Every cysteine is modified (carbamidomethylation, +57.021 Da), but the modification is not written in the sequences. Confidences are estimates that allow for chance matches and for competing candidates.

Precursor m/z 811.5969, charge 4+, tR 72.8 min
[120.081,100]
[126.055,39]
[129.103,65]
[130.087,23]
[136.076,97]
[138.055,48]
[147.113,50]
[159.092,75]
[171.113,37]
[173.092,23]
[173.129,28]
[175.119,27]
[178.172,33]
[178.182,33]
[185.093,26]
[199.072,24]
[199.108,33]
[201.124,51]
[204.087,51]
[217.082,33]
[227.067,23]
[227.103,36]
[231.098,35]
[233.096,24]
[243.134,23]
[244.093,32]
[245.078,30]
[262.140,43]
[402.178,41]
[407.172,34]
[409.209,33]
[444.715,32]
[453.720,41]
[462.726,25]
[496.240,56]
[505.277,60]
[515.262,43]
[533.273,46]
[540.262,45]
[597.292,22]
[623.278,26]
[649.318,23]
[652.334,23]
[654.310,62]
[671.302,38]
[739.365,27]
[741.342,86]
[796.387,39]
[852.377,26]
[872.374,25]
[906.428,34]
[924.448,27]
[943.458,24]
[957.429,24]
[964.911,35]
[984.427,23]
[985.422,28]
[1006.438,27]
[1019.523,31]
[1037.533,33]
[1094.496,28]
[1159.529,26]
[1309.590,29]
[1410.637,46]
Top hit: MTVAHMWFDN[Deamidated]Q[Deamidated]IHEADTTEDQSGTSFDK
Assignment confidence: favoured
Next best: MTVAHMWFDN[Deamidated]QIHEADTTEDQSGTSFDK as its M+1 isotope (outside chance)
A deamidated peptide is hard to tell from a heavier isotope of the unmodified one.
Observed mass: 3242.358 Da
Matched peaks under the best match:
[120.081,100] imm. F
[126.055,39] unassigned
[129.103,65] y1-H2O
[130.087,23] y1-NH3
[136.076,97] unassigned
[138.055,48] unassigned
[147.113,50] y1
[159.092,75] imm. W
[171.113,37] unassigned
[173.092,23] unassigned
[173.129,28] unassigned
[175.119,27] unassigned
[178.172,33] unassigned
[178.182,33] unassigned
[185.093,26] unassigned
[199.072,24] unassigned
[199.108,33] unassigned
[201.124,51] unassigned
[204.087,51] unassigned
[217.082,33] unassigned
[227.067,23] unassigned
[227.103,36] unassigned
[231.098,35] unassigned
[233.096,24] b2
[243.134,23] unassigned
[244.093,32] unassigned
[245.078,30] unassigned
[262.140,43] y2
[402.178,41] unassigned
[407.172,34] unassigned
[409.209,33] y3
[444.715,32] unassigned
[453.720,41] unassigned
[462.726,25] unassigned
[496.240,56] y4
[505.277,60] unassigned
[515.262,43] unassigned
[533.273,46] unassigned
[540.262,45] b5
[597.292,22] y5
[623.278,26] unassigned
[649.318,23] unassigned
[652.334,23] unassigned
[654.310,62] y6
[671.302,38] b6
[739.365,27] unassigned
[741.342,86] y7
[796.387,39] unassigned
[852.377,26] y8-NH3
[872.374,25] unassigned
[906.428,34] unassigned
[924.448,27] unassigned
[943.458,24] unassigned
[957.429,24] unassigned
[964.911,35] b16^2+
[984.427,23] y9
[985.422,28] y9 iso1
[1006.438,27] unassigned
[1019.523,31] unassigned
[1037.533,33] unassigned
[1094.496,28] unassigned
[1159.529,26] unassigned
[1309.590,29] unassigned
[1410.637,46] unassigned

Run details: Conditions of this sample: organism: Mus musculus; material: brain; treatment: sialidase. Proteolytic enzyme: trypsin. The instrument was Orbitrap Fusion Lumos, and the fragmentation method was HCD.